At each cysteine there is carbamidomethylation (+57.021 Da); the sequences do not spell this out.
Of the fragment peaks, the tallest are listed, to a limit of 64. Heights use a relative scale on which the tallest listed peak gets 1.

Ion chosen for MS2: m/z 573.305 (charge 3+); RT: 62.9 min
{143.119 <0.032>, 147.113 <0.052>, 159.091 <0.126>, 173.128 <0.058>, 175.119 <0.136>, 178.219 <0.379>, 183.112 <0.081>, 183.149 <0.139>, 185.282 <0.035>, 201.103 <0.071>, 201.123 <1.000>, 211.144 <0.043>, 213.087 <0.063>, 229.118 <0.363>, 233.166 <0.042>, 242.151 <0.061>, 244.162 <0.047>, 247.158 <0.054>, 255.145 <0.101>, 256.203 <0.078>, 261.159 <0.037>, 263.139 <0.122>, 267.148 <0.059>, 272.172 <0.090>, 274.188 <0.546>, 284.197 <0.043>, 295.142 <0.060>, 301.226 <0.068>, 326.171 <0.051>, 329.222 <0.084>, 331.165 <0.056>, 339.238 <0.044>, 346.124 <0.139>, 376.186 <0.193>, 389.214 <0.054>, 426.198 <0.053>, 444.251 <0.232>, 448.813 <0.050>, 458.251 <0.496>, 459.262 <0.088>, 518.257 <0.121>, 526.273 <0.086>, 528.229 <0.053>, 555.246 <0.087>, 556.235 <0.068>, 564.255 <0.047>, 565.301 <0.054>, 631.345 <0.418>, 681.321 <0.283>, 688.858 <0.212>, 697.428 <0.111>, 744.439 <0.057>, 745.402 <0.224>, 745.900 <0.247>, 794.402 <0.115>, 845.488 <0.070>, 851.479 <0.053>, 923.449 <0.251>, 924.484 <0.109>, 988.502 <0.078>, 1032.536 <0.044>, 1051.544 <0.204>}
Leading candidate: DLLDPIKELYEDVR
Probability correct: 0.99
Could also be: n/a
Mods: none; Formula: C77H124N18O26; Intensity explained: 54%; Taxon: Homo sapiens; Measured neutral mass: 1716.893 Da; Order not fixed by the main ion series: D1-L2, P5-I6
Peaks accounted for:
{143.119 <0.032> ?, 147.113 <0.052> ?, 159.091 <0.126> ?, 173.128 <0.058> ?, 175.119 <0.136> y1, 178.219 <0.379> ?, 183.112 <0.081> ?, 183.149 <0.139> internal PI-28, 185.282 <0.035> ?, 201.103 <0.071> ?, 201.123 <1.000> a2, 211.144 <0.043> internal PI, 213.087 <0.063> internal DP, 229.118 <0.363> b2, 233.166 <0.042> ?, 242.151 <0.061> ?, 244.162 <0.047> ?, 247.158 <0.054> ?, 255.145 <0.101> ?, 256.203 <0.078> ?, 261.159 <0.037> ?, 263.139 <0.122> ?, 267.148 <0.059> ?, 272.172 <0.090> ?, 274.188 <0.546> y2, 284.197 <0.043> ?, 295.142 <0.060> ?, 301.226 <0.068> ?, 326.171 <0.051> internal LDP, 329.222 <0.084> ?, 331.165 <0.056> ?, 339.238 <0.044> internal PIK, 346.124 <0.139> ?, 376.186 <0.193> ?, 389.214 <0.054> y3, 426.198 <0.053> ?, 444.251 <0.232> ?, 448.813 <0.050> ?, 458.251 <0.496> ?, 459.262 <0.088> ?, 518.257 <0.121> y4, 526.273 <0.086> y8(2+), 528.229 <0.053> ?, 555.246 <0.087> ?, 556.235 <0.068> ?, 564.255 <0.047> ?, 565.301 <0.054> ?, 631.345 <0.418> y10(2+), 681.321 <0.283> y5, 688.858 <0.212> y11(2+), 697.428 <0.111> ?, 744.439 <0.057> ?, 745.402 <0.224> y12(2+), 745.900 <0.247> y12(2+) isotope, 794.402 <0.115> y6, 845.488 <0.070> ?, 851.479 <0.053> ?, 923.449 <0.251> y7, 924.484 <0.109> ?, 988.502 <0.078> ?, 1032.536 <0.044> ?, 1051.544 <0.204> y8}

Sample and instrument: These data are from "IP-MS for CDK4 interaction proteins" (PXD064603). The origin of the sample is Homo sapiens. Conditions of this sample: strain: HEK-293T; material: cells; genotype: Flag-CDK4 overexpression; treatment: anti-Flag immunoprecipitation; time: 48 h after transfection; extract: Flag M2-agarose pull-down, SDS-PAGE. Proteins were digested with trypsin. MS2 spectra: HCD, acquired on Orbitrap Fusion Lumos.